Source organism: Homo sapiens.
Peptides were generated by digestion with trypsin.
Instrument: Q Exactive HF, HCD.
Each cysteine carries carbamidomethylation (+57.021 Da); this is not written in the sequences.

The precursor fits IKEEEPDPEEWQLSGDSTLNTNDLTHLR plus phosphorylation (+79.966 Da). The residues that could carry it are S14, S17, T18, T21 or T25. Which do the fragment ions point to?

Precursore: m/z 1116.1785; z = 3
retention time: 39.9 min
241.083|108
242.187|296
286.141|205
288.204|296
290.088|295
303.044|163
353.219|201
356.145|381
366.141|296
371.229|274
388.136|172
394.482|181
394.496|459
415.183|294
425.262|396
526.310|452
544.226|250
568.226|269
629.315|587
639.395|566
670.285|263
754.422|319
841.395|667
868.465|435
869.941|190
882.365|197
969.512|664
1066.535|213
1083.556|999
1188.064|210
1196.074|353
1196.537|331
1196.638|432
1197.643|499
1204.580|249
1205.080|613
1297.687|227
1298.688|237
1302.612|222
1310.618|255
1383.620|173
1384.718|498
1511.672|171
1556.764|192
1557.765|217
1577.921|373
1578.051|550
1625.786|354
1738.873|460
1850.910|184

Modified at S14: IKEEEPDPEEWQLS(ph)GDSTLNTNDLTHLR. The fragment evidence, y12 at 1384.718 and y14 at 1556.764, agrees with S14 but not with S17. The evidence from y11 at 1297.687, y12 at 1384.718 and y14 at 1556.764 fits S14 and not T18. The fragment evidence, y8 at 969.512, y9 at 1083.556 and y12 at 1384.718, agrees with S14 but not with T21.

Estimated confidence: almost certain, 98%
Peak labels: 242.19 (b2), 288.20 (y2), 353.22 (b3-18), 356.15 (internal EEP), 371.23 (b3), 388.14 (internal EEE), 425.26 (y3), 526.31 (y4), 568.23 (internal PDPEE), 629.32 (b5), 639.40 (y5), 670.29 (internal PEEWQ), 754.42 (y6), 841.40 (b7), 868.47 (y7), 869.94 (y16-98^2), 969.51 (y8), 1066.54 (y9-17), 1083.56 (y9), 1196.54 (b10), 1196.64 (y10), 1197.64 (y10 iso1), 1204.58 (y21-98^2), 1205.08 (y21-98^2 iso1), 1297.69 (y11), 1298.69 (y11 iso1), 1310.62 (y23-98^2), 1384.72 (y12), 1556.76 (y14), 1557.77 (y14 iso1), 1625.79 (y15-98), 1738.87 (y16-98)